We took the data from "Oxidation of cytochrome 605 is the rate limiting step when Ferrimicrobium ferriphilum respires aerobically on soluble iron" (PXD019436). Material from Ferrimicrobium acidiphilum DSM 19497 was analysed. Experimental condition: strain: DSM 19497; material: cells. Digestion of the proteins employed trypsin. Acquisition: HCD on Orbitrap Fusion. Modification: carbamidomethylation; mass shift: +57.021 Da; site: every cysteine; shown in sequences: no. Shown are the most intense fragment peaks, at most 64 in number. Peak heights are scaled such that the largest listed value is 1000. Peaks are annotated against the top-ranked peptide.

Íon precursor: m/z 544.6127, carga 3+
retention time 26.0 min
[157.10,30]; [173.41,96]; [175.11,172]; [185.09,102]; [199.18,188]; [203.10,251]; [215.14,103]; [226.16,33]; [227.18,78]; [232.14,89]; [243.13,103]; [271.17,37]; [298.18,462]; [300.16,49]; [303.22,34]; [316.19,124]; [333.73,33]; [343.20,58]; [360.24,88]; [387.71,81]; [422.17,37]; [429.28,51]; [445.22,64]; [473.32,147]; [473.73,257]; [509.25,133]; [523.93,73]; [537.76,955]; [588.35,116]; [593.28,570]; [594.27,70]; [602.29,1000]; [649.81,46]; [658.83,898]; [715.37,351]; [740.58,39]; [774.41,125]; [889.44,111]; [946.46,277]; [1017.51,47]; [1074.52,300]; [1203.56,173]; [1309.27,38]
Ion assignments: 232.14 is y(2) +GR | 360.24 is y(3) +K | 473.32 is y(4) +I | 588.35 is y(5) +D | 774.41 is y(7) +DA | 387.71 is y(7)^2 | 889.44 is y(8) +D | 445.22 is y(8)^2 | 946.46 is y(9) +G | 473.73 is y(9)^2 | 509.25 is y(10)^2 +A | 1074.52 is y(11) +G | 537.76 is y(11)^2 | 1203.56 is y(12) +E | 602.29 is y(12)^2 | 658.83 is y(13)^2 +I | 715.37 is y(14)^2 +I | 203.10 is b(2) +TT | 316.19 is b(3) +I | 593.28 is y(12)-18^2 | 185.09 is b(2)-18 | 298.18 is b(3)-18 | 175.11 is a(2) | 199.18 is internal II-28 | 215.14 is internal TI | 227.18 is internal II | 243.13 is internal IE | 300.16 is internal IEG
Matches: {"TTIIEGAGDDADIKGR": "99%"}
Calculated mass: 1630.8162 Da
Mass error: +0.0 ppm
Matched intensity: 91%
Bond coverage: 12 of 15
Neutral mass: 1630.816 Da
Order not fixed by the main ion series: D10-A11, G15-R16